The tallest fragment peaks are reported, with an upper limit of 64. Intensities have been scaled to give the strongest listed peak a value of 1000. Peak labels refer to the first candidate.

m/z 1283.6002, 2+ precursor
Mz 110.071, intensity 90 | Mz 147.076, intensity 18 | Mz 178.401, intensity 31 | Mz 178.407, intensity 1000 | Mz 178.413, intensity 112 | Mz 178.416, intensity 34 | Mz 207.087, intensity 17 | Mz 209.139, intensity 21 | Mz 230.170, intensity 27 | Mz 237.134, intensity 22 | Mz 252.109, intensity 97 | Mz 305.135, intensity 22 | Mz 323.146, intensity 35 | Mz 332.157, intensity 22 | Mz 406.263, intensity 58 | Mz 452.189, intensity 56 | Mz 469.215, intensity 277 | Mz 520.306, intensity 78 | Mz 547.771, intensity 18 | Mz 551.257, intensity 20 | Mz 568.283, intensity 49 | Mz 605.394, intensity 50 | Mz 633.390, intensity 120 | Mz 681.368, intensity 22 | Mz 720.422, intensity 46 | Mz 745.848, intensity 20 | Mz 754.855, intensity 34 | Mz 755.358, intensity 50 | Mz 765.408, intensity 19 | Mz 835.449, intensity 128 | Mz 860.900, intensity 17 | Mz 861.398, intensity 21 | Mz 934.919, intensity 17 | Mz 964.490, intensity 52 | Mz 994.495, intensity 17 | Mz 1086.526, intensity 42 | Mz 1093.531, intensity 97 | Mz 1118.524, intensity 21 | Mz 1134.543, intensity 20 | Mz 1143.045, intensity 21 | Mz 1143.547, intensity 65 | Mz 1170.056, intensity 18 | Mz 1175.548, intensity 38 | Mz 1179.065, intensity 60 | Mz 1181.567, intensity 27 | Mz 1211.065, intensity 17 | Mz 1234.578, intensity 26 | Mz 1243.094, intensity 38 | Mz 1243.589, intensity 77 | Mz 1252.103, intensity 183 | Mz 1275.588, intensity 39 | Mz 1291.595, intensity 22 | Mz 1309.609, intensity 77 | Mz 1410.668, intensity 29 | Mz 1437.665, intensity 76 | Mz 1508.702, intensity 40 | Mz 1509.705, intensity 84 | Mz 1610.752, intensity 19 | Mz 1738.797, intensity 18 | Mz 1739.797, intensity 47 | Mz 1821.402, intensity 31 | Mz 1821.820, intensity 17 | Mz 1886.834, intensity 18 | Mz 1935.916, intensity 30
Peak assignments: 147.076 is y1+; 332.157 is y3+; 469.215 is y4+; 568.283 is y5+; 681.368 is y6+; 406.263 is b1+; 520.306 is b2+; 633.390 is b3+; 720.422 is b4+; 835.449 is b5+; 964.490 is b6+; 1093.531 is b7+; 1309.609 is b9+; 1437.665 is b10+; 1508.702 is b11+; 1738.797 is b13+; 452.189 is y4-NH3+; 551.257 is y5-NH3+; 994.495 is y9-CH4SO+; 1291.595 is b9-H2O+; 605.394 is a3+; 323.146 is internal-HNA; 110.071 is immonium H
Putative peptide: [+304.2071]-TNISDEESEQATEM[+15.9949]LVHNAQ
Conf.: almost certain, 99%
Chemical formula: C98[13C]7H169N27[15N]2O43S
Calculated mass: 2565.1825 Da
Matched intensity: 37%
Source protein: Vinculin (VCL, P18206)
Protein's organism: Homo sapiens
Measured neutral mass: 2565.186 Da
Cleavage: one end was not made by the enzyme

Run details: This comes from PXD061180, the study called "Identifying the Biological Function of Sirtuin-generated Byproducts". The material is from Homo sapiens. Experimental condition: strain: HCT116; material: cell lysate; extract: soluble fraction after 48-58 °C heat gradient; multiplexed treatments: water control, O-acetyl-ADP-ribose, ADP-ribose, nicotinamide, NAD, AMP (1 mM each). Digest: trypsin. Note that the data were acquired on Orbitrap Fusion Lumos with HCD fragmentation.